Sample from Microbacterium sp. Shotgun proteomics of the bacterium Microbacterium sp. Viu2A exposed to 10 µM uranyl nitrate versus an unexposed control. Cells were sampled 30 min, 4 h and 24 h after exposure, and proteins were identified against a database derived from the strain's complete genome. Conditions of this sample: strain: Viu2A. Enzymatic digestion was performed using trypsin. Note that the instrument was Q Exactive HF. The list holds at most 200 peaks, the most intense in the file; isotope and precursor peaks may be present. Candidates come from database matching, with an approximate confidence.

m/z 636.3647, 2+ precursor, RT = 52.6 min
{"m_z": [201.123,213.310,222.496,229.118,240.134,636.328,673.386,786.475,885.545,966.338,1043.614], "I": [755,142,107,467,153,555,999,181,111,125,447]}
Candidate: VEGTVLPQTISK (90%)
Mods: none; Monoisotopic mass: 1270.7133 Da; Explained intensity: 73%; Cleavages seen: 4 of 11; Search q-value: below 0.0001; Order not fixed by the main ion series: V1-E2, G3-T4, P7-K12
Fragment assignments: 201.12 a2, 229.12 b2, 673.39 y6, 786.48 y7, 885.55 y8, 1043.61 y10